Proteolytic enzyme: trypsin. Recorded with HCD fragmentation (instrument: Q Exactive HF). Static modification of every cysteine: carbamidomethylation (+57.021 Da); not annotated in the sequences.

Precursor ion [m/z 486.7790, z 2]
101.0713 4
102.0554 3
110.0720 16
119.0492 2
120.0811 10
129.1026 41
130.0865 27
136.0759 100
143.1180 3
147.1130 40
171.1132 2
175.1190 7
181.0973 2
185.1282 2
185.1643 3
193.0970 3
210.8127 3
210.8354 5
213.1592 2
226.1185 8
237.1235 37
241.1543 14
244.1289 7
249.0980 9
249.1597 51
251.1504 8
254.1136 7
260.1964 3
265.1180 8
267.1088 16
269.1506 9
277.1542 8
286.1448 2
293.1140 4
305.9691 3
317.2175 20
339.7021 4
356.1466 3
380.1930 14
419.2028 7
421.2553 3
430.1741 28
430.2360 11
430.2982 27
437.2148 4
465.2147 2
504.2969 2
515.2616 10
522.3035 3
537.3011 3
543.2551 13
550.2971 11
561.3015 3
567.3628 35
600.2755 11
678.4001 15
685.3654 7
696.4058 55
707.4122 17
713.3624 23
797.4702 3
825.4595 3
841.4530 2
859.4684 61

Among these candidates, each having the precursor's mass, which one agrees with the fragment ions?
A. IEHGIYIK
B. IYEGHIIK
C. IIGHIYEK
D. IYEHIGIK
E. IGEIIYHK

Candidate D. Series b and y, matched ions: 8 for A, 9 for B, 4 for C, 11 for D and 4 for E.

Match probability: 99%
Peak identities: imm(E) = 102.06; imm(H) = 110.07; y1-18 = 129.10; y1-17 = 130.09; imm(Y) = 136.08; int. IG-28 = 143.12; y1 = 147.11; int. IG = 171.11; int. EH-18 = 249.10; a2 = 249.16; int. HI = 251.15; y2 = 260.20; int. YE-28 = 265.12; int. EH = 267.11; b2 = 277.15; int. YE = 293.11; y3 = 317.22; y6-18^2 = 339.70; int. EHI = 380.19; int. HIGI = 421.26; int. YEH = 430.17; y7^2 = 430.24; y4 = 430.30; int. EHIG = 437.21; a4 = 515.26; b4 = 543.26; y5 = 567.36; y6-18 = 678.40; a6 = 685.37; y6 = 696.41; b6 = 713.36; y7-18 = 841.45; y7 = 859.47